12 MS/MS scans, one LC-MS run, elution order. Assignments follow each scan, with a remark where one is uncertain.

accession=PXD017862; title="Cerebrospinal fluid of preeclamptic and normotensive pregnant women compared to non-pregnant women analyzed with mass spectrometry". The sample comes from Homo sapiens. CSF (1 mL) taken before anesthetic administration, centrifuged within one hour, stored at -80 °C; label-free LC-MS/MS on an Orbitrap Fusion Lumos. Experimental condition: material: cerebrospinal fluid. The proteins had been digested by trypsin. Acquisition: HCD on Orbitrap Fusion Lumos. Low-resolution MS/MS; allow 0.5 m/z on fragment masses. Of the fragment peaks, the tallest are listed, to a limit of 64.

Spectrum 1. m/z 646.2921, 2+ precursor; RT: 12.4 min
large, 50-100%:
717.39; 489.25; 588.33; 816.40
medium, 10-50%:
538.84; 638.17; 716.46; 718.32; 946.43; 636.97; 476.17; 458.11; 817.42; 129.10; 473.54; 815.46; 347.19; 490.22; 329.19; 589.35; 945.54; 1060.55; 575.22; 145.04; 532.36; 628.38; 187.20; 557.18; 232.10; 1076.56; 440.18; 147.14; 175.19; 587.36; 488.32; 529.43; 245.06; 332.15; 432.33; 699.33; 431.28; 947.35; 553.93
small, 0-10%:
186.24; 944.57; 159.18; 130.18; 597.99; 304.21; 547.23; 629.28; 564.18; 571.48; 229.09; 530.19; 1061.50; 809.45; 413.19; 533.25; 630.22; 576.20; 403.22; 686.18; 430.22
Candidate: SGSDEVQ(+0.98)VGQQ(+0.98)R (confidence 90%) or SGSDEVQ(+0.98)VGQ(+0.98)QR (confidence 5%)
Same sequence; the site is what is uncertain.
Calculated monoisotopic mass: 1290.5688 Da; Intensity explained: 58%
Annotation (first sequence):
* 145.04 = b(2)
* 175.19 = y(1)
* 232.10 = b(3)
* 304.21 = y(2)
* 329.19 = b(4)-H2O
* 347.19 = b(4)
* 432.33 = y(3)
* 458.11 = b(5)-H2O
* 473.54 = y(8) 2+
* 476.17 = b(5)
* 489.25 = y(4)
* 490.22 = y(4) 13C
* 547.23 = a(6)
* 557.18 = b(6)-H2O
* 575.22 = b(6)
* 576.20 = b(6) 13C
* 588.33 = y(5)
* 589.35 = y(5) 13C
* 638.17 = prec-NH3 2+
* 686.18 = b(7)-H2O
* 717.39 = y(6)
* 718.32 = y(6) 13C
* 816.40 = y(7)
* 817.42 = y(7) 13C
* 945.54 = y(8)
* 1060.55 = y(9)
* 1061.50 = y(9) 13C

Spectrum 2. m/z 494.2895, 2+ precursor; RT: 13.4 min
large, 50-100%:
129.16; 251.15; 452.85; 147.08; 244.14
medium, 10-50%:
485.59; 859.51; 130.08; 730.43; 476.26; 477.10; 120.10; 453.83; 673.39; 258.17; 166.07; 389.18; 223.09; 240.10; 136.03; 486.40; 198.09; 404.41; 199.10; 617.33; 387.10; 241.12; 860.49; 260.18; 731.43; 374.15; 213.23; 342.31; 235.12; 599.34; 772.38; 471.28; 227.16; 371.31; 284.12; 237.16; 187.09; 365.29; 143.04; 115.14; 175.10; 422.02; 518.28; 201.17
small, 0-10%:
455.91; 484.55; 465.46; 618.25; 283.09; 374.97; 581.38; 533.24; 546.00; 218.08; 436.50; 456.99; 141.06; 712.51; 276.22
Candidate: KQ(+0.98)LVEIEK (confidence 99%)
Calculated monoisotopic mass: 986.5648 Da; Intensity explained: 35%
Annotation:
* 129.16 = y(1)-H2O
* 147.08 = y(1)
* 240.10 = b(2)-H2O
* 258.17 = b(2)
* 276.22 = y(2)
* 371.31 = b(3)
* 389.18 = y(3)
* 485.59 = prec-H2O 2+
* 518.28 = y(4)
* 581.38 = b(5)-H2O
* 599.34 = b(5)
* 617.33 = y(5)
* 712.51 = b(6)
* 730.43 = y(6)
* 731.43 = y(6) 13C
* 859.51 = y(7)
* 860.49 = y(7) 13C

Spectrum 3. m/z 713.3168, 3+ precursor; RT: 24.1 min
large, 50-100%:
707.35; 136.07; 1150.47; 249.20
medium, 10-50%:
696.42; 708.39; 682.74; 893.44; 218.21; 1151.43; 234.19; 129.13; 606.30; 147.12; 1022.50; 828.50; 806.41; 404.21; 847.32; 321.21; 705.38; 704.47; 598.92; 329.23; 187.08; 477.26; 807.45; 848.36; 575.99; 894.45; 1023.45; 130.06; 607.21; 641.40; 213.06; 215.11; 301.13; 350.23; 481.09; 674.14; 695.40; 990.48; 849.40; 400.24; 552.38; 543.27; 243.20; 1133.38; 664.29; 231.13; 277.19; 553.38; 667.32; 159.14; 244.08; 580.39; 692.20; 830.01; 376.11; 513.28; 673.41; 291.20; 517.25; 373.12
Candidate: VDNALQSGN(+0.98)SQ(+0.98)ESVTEQDSK (confidence 35%) or VDNALQ(+0.98)SGNSQ(+0.98)ESVTEQDSK (confidence 35%) or VDNALQ(+0.98)SGN(+0.98)SQESVTEQDSK (confidence 15%)
Same sequence; the site is what is uncertain.
Annotation (first sequence):
* 129.13 = y(1)-H2O
* 147.12 = y(1)
* 187.08 = a(2)
* 215.11 = b(2)
* 234.19 = y(2)
* 301.13 = a(3)
* 329.23 = b(3)
* 400.24 = b(4)
* 477.26 = y(4)
* 513.28 = b(5)
* 606.30 = y(5)
* 641.40 = b(6)
* 707.35 = y(6)
* 708.39 = y(6) 13C
* 806.41 = y(7)
* 893.44 = y(8)
* 894.45 = y(8) 13C
* 1022.50 = y(9)
* 1023.45 = y(9) 13C

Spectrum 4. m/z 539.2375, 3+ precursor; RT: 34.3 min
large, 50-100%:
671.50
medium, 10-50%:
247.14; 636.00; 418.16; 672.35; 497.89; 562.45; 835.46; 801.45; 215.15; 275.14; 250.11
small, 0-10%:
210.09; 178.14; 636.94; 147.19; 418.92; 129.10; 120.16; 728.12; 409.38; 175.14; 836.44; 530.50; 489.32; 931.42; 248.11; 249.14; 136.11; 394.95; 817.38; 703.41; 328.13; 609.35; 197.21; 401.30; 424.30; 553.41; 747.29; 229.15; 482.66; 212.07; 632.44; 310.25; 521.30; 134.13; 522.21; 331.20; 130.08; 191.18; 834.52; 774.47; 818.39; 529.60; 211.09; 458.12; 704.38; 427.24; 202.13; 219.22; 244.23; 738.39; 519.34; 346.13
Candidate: C(+57.02)LAFEC(+57.02)PEN(+0.98)YRR (confidence 85%)
Calculated monoisotopic mass: 1614.6919 Da; Intensity explained: 38%
Annotation:
* 120.16 = imm. F
* 136.11 = imm. Y
* 175.14 = y(1)
* 331.20 = y(2)
* 418.16 = y(6) 2+
* 609.35 = y(4)
* 636.00 = y(9) 2+
* 671.50 = y(10) 2+
* 738.39 = y(5)
* 835.46 = y(6)
* 836.44 = y(6) 13C

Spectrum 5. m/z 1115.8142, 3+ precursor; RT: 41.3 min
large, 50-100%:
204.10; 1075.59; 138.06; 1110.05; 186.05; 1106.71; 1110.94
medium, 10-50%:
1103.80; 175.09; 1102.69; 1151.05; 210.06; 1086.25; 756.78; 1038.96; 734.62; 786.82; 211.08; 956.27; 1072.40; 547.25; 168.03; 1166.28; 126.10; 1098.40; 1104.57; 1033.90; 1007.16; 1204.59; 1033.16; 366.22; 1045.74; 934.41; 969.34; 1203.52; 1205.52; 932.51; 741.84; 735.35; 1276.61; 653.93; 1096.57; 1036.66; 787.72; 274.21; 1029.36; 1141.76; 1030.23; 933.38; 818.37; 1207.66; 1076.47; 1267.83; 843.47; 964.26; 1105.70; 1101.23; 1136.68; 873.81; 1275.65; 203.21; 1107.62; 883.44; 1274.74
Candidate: MVQ(+0.98)EQ(+0.98)C(+57.02)C(+57.02)HSQLEELHC(+57.02)ATGISLANEQDR (confidence 20%) or MVQEQC(+57.02)C(+57.02)HSQ(+0.98)LEELHC(+57.02)ATGISLAN(+0.98)EQDR (confidence 15%) or MVQEQ(+0.98)C(+57.02)C(+57.02)HSQLEELHC(+57.02)ATGISLAN(+0.98)EQDR (confidence 10%) or MVQEQ(+0.98)C(+57.02)C(+57.02)HSQ(+0.98)LEELHC(+57.02)ATGISLANEQDR (confidence 10%)
Same sequence; the site is what is uncertain.
Annotation (first sequence):
* 175.09 = y(1)
* 203.21 = a(2)
* 274.21 = y(4) 2+
* 547.25 = y(4)
* 786.82 = y(14) 2+
* 932.51 = y(8)
* 956.27 = b(15) 2+
* 1036.66 = b(16) 2+
* 1045.74 = y(9)
* 1072.40 = y(27) 3+ or b(17) 2+
* 1075.59 = b(8)
* 1076.47 = b(8) 13C
* 1102.69 = y(10)
* 1110.05 = prec-H2O 3+
* 1151.05 = b(19) 2+
* 1203.52 = y(11)
* 1204.59 = y(21) 2+
* 1207.66 = b(20) 2+
* 1274.74 = y(12)
* 1275.65 = y(22)-H2O 2+

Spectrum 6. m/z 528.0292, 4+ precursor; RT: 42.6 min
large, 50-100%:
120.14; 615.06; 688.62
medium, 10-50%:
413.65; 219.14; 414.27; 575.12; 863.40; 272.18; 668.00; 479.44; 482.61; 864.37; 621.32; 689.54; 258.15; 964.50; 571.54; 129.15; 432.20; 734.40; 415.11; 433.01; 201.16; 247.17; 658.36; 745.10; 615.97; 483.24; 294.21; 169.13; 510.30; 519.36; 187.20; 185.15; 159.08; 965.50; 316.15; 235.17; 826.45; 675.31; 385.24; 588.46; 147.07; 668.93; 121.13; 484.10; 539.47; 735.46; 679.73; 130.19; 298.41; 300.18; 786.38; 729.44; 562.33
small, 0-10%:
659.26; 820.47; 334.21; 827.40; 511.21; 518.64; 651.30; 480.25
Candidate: SKEFQ(+0.98)LFSSPHGKDLLFK (confidence 80%)
Annotation:
* 120.14 = imm. F
* 129.15 = y(1)-H2O
* 147.07 = y(1)
* 294.21 = y(2)
* 479.44 = y(8) 2+
* 571.54 = y(10) 2+
* 615.06 = y(11) 2+
* 621.32 = b(5)
* 688.62 = y(12) 2+
* 734.40 = b(6)
* 735.46 = b(6) 13C
* 745.10 = y(13) 2+
* 820.47 = y(7)
* 863.40 = b(7)-H2O
* 864.37 = b(7)-H2O 13C

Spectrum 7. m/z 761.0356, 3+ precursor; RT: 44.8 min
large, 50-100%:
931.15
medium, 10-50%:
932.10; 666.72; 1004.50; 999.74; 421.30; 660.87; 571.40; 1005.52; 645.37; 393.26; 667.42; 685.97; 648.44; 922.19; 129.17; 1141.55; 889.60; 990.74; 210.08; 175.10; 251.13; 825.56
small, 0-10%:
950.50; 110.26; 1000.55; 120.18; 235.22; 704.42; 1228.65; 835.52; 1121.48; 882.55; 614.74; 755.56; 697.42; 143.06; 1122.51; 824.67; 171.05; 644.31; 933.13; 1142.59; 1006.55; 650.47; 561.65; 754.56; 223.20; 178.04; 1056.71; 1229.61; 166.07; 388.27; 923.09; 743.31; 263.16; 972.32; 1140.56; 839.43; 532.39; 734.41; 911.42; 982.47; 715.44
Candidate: AVIHPDYDAASHDQ(+0.98)DIMLLR (confidence 95%)
Calculated monoisotopic mass: 2280.0845 Da; Intensity explained: 48%
Annotation:
* 143.06 = a(2)
* 171.05 = b(2)
* 175.10 = y(1)
* 393.26 = a(4)
* 421.30 = b(4)
* 532.39 = y(4)
* 614.74 = y(10) 2+
* 645.37 = y(5)
* 650.47 = y(11) 2+
* 666.72 = y(17) 3+
* 685.97 = y(12) 2+
* 704.42 = y(18) 3+
* 734.41 = y(13)-H2O 2+
* 882.55 = y(15) 2+
* 889.60 = y(7)
* 911.42 = b(8)
* 931.15 = y(16) 2+
* 982.47 = b(9)
* 999.74 = y(17) 2+
* 1004.50 = y(8)
* 1140.56 = b(11)
* 1141.55 = y(9)
* 1142.59 = y(9) 13C
* 1228.65 = y(10)
* 1229.61 = y(10) 13C

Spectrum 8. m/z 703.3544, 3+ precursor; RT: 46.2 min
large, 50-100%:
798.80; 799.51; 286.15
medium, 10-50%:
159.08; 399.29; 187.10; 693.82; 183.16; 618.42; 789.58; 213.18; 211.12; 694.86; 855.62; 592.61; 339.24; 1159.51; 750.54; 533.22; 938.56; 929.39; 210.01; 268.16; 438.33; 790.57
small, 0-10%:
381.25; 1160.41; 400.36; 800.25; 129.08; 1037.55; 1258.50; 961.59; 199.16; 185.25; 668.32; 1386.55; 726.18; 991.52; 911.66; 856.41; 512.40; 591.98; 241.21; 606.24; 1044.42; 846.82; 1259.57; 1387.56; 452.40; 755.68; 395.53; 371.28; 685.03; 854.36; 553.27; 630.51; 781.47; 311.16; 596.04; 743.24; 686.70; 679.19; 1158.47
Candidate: SVVLIPLGAVDDGEHSQ(+0.98)NEK (confidence 60%) or SVVLIPLGAVDDGEHSQN(+0.98)EK (confidence 35%)
Same sequence; the site is what is uncertain.
Annotation (first sequence):
* 129.08 = y(1)-H2O
* 159.08 = a(2)
* 187.10 = b(2)
* 268.16 = b(3)-H2O
* 286.15 = b(3)
* 371.28 = a(4)
* 381.25 = b(4)-H2O
* 399.29 = b(4)
* 400.36 = b(4) 13C
* 512.40 = b(5)
* 533.22 = y(15) 3+ or b(11) 2+
* 606.24 = y(5)
* 693.82 = y(13) 2+
* 743.24 = y(6)
* 750.54 = y(14) 2+
* 798.80 = y(15) 2+
* 854.36 = y(7)-H2O
* 855.62 = y(16) 2+
* 929.39 = y(8)
* 961.59 = y(18) 2+
* 1044.42 = y(9)
* 1159.51 = y(10)
* 1160.41 = y(10) 13C
* 1258.50 = y(11)
* 1259.57 = y(11) 13C
* 1386.55 = y(13)
* 1387.56 = y(13) 13C

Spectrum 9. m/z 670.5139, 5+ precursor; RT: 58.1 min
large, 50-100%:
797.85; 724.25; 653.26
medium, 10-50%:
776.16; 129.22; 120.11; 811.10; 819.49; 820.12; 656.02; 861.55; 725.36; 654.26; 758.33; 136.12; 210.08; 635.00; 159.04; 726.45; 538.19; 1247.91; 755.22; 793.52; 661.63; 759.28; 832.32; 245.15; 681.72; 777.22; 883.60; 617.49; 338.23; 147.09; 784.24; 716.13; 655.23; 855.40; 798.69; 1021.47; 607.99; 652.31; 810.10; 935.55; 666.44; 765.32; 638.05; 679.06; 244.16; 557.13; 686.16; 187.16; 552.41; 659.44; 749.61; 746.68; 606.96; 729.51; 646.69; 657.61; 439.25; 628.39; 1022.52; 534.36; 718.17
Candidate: SLHTLFGDKLC(+57.02)TVATLR(+0.98)ETYGEMADC(+57.02)C(+57.02)AK (confidence 75%)
Annotation:
* 120.11 = imm. F
* 129.22 = y(1)-H2O
* 136.12 = imm. Y
* 147.09 = y(1)
* 338.23 = b(3)
* 439.25 = b(4)
* 534.36 = b(5)-H2O
* 538.19 = y(4)
* 552.41 = b(5)
* 557.13 = b(10) 2+
* 653.26 = y(5)
* 654.26 = y(5) 13C
* 659.44 = y(17) 3+
* 724.25 = y(6)
* 725.36 = y(6) 13C
* 784.24 = y(20) 3+
* 832.32 = b(22) 3+
* 855.40 = y(7)
* 1247.91 = b(22) 2+

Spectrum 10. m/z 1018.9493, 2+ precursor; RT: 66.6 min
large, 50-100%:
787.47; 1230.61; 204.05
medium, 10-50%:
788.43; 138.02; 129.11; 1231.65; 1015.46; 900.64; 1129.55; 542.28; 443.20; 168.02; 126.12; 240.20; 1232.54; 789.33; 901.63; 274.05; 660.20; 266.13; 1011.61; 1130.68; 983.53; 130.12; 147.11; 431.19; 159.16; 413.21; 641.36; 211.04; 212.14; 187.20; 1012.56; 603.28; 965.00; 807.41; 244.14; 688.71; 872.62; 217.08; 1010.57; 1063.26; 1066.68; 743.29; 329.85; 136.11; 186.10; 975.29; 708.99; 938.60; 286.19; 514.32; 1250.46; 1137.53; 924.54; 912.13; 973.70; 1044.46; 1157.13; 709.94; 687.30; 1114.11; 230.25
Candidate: ECDTDGWTNDIPICEVVK (confidence 90%)
Calculated monoisotopic mass: 2035.8867 Da; Intensity explained: 41%
Annotation:
* 129.11 = y(1)-H2O
* 147.11 = y(1)
* 159.16 = imm. W
* 431.19 = b(4)-H2O
* 603.28 = b(6)-H2O
* 708.99 = y(12) 2+
* 787.47 = y(7)
* 788.43 = y(7) 13C
* 807.41 = b(7)
* 900.64 = y(8)
* 901.63 = y(8) 13C
* 1015.46 = y(9)
* 1129.55 = y(10)
* 1130.68 = y(10) 13C
* 1137.53 = b(10)
* 1230.61 = y(11)
* 1231.65 = y(11) 13C
* 1250.46 = b(11)

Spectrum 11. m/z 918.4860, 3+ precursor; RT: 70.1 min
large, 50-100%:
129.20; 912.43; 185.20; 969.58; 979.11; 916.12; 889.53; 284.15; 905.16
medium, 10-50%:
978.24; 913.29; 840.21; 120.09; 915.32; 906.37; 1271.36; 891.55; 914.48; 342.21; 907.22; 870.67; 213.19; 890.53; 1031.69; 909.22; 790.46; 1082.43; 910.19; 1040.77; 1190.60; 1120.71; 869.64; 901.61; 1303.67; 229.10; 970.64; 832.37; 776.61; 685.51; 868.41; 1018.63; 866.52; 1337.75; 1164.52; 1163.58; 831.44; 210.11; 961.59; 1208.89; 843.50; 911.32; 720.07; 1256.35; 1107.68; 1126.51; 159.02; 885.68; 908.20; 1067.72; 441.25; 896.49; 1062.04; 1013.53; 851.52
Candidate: VLTGNPRLDLQ(+0.98)EINNWVQAQMKGK (confidence 50%)
Annotation:
* 129.20 = y(1)-H2O
* 159.02 = imm. W
* 185.20 = a(2)
* 213.19 = b(2)
* 790.46 = y(7)
* 840.21 = b(15) 2+
* 851.52 = b(8)
* 885.68 = y(23) 3+ or y(15)-H2O 2+
* 889.53 = y(8)
* 890.53 = y(8) 13C
* 1082.43 = b(19) 2+
* 1208.89 = b(11)
* 1271.36 = y(22) 2+
* 1303.67 = y(11)
* 1337.75 = b(12)

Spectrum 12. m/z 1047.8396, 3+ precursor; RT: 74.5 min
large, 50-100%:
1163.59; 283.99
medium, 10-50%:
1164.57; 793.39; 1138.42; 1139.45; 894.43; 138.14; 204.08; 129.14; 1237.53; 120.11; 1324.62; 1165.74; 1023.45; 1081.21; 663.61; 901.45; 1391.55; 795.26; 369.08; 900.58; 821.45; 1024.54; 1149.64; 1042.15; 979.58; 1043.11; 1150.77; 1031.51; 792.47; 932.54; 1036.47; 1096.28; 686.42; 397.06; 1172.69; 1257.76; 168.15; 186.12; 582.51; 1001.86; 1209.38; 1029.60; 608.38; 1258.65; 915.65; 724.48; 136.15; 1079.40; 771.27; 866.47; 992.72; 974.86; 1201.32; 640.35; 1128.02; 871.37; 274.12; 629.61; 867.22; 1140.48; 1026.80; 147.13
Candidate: KDPEGLFLQ(+0.98)DNIVAEFSVDETGQMSATAK (confidence 65%) or KDPEGLFLQDNIVAEFSVDETGQMSATAK as its M+1 isotope (confidence 15%) or KDPEGLFLQDN(+0.98)IVAEFSVDETGQMSATAK (confidence 15%)
Annotation (first sequence):
* 120.11 = imm. F
* 129.14 = y(1)-H2O
* 147.13 = y(1)
* 608.38 = y(6)
* 640.35 = b(6)
* 686.42 = b(12) 2+
* 771.27 = b(14) 2+
* 793.39 = y(8)
* 894.43 = y(9)
* 900.58 = b(16)-H2O 2+ or b(8)
* 1023.45 = y(10)
* 1029.60 = b(9)
* 1042.15 = prec-H2O 3+
* 1138.42 = y(11)
* 1139.45 = y(11) 13C
* 1237.53 = y(12)
* 1324.62 = y(13)